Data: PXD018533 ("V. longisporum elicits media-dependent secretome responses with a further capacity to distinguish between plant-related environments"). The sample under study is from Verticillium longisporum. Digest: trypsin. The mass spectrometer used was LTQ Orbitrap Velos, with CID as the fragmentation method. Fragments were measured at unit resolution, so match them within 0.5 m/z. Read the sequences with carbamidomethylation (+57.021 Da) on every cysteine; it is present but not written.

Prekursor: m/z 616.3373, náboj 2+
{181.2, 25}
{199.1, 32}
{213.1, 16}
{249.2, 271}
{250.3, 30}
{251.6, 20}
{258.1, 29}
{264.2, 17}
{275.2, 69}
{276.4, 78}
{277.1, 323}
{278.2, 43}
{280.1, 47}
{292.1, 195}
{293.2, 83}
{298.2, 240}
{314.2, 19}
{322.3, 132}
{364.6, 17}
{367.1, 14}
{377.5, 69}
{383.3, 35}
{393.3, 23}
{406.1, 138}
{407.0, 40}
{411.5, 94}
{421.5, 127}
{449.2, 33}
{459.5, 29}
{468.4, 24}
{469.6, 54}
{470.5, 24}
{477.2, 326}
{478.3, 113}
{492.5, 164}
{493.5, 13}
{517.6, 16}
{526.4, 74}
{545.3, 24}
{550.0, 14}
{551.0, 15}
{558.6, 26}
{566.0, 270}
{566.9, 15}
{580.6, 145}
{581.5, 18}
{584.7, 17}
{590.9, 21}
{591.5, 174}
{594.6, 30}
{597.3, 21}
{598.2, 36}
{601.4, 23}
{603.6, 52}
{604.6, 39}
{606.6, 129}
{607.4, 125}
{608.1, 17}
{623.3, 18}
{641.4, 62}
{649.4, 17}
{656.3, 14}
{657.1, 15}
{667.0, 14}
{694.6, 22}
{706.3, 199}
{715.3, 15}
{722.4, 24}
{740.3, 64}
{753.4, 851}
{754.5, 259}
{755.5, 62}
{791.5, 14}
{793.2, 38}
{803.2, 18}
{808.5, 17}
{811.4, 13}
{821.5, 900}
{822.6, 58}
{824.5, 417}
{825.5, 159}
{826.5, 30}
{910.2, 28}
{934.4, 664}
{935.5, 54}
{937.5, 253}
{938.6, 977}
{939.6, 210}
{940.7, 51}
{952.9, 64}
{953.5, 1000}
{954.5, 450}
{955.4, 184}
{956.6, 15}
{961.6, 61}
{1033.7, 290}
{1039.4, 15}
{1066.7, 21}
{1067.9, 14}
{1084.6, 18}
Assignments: 322.3 y2 | 421.5 y3 | 492.5 y4 | 591.5 y5 | 706.3 y6 | 821.5 y7 | 934.4 y8 | 1033.7 y9 | 566.0 y10++ | 199.1 b2 | 298.2 b3 | 526.4 b5 | 641.4 b6 | 181.2 b2-H2O | 280.1 b3-H2O | 393.3 b4-H2O | 722.4 b7-H2O | 383.3 a4 | 411.5 b4 or y7++ | 493.5 y4 13C | 822.6 y7 13C | 935.5 y8 13C
Assignment: TPVIDDVAVFR - near certain
Modifications: none; Calculated monoisotopic mass: 1230.6608 Da; Precursor mass error: -0.6 ppm; Explained intensity: 31%; Observed mass: 1230.660 Da